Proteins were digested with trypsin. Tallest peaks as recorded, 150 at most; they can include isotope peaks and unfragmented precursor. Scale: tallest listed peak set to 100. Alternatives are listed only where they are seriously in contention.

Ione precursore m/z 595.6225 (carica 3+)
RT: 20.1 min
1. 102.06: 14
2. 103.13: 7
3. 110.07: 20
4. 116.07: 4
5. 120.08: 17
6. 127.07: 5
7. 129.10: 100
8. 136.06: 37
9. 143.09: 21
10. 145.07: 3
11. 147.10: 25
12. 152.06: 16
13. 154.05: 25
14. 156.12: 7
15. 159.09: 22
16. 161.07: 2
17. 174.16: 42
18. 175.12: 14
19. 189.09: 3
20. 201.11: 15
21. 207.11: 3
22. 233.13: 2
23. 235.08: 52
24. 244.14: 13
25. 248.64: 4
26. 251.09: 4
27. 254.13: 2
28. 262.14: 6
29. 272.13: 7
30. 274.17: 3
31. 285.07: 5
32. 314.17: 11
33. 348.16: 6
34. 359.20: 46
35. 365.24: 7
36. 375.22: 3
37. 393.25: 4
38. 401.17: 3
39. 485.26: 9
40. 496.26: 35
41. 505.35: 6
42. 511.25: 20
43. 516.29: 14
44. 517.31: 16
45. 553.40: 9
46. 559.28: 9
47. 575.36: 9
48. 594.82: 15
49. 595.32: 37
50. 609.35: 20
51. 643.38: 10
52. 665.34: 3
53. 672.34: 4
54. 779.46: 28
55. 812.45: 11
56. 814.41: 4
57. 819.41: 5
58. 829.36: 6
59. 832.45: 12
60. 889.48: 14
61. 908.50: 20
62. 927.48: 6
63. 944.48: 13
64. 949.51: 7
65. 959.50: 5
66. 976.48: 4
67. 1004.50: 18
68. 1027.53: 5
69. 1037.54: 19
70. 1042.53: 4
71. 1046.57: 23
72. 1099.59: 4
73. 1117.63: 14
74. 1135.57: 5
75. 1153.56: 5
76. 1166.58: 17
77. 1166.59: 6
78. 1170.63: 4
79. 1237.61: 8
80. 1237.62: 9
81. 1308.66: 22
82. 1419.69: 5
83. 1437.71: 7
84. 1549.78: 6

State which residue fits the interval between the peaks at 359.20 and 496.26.
Subtraction gives 137.06, which matches the residue mass of histidine (H) (137.06).

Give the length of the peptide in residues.
Number of residues: 16.

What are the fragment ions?
175.12 y1, 359.20 y3, 496.26 y4, 248.64 y4²⁺, 609.35 y5, 779.46 y7, 908.50 y8, 1037.54 y9, 1166.58 y10, 1237.62 y11, 1308.66 y12, 1437.71 y13, 348.16 b3, 244.14 y2-H2O, 1419.69 y13-H2O, 314.17 IEA internal, 401.17 EAAE internal, 110.07 imm H

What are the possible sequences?
SM(ox)IEAAEEEGLIHPSR 0.90 / SM(ox)IEAAEEEGIIHPSR 0.05
The sequence fits with Ile and with Leu.

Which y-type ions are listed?
y1, y3, y4, y5, y7, y8, y9, y10, y11, y12 and y13.